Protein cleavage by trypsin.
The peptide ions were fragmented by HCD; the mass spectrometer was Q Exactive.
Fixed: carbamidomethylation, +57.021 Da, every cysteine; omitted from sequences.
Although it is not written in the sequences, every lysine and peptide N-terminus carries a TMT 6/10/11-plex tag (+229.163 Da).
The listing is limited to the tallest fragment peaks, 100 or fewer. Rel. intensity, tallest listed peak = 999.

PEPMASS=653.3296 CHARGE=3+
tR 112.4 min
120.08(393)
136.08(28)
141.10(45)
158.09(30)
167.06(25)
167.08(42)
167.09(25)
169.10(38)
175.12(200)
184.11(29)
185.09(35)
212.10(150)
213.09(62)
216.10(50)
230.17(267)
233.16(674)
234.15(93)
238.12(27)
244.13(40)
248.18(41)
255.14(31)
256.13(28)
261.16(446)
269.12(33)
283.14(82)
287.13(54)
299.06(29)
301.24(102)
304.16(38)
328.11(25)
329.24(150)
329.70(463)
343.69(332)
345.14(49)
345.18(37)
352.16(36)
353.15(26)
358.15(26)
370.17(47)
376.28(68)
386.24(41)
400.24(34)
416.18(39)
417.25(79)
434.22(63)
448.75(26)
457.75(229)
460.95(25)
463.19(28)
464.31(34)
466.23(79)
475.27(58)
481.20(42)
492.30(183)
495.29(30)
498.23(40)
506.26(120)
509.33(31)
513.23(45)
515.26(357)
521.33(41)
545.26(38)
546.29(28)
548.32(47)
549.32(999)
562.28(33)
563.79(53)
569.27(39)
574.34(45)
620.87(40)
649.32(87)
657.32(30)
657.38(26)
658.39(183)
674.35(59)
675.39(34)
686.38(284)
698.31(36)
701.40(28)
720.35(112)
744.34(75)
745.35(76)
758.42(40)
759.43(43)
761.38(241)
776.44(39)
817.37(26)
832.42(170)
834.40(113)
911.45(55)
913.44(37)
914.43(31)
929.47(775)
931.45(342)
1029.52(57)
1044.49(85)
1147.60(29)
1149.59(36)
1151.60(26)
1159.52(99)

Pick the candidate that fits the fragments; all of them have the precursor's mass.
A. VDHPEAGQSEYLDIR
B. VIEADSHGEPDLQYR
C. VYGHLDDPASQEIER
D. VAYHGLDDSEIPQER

Option C.

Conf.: near certain
Fragment ions: 136.08 immonium Y, 141.10 int(PA-28), 158.09 y1-17, 169.10 int(PA), 175.12 y1, 185.09 int(DP-28), 213.09 int(DP), 216.10 int(SQ), 230.17 tag ion, 238.12 int(PAS-18), 256.13 int(PAS), 287.13 y2-17, 301.24 a1, 304.16 y2, 328.11 int(DDP), 329.24 b1, 343.69 b4^2, 345.14 int(SQE), 358.15 int(YGH), 400.24 b5^2, 416.18 int(ASQE), 417.25 y3, 448.75 b6-18^2, 457.75 b6^2, 464.31 a2, 481.20 int(HLDD), 492.30 b2, 506.26 b7-18^2, 513.23 int(PASQE), 515.26 b7^2, 521.33 a3, 546.29 y4, 549.32 b3, 563.79 b8^2, 657.32 y5-17, 658.39 a4, 674.35 y5, 686.38 b4, 761.38 y6, 832.42 y7, 911.45 y8-18, 929.47 y8, 1029.52 b7, 1044.49 y9, 1159.52 y10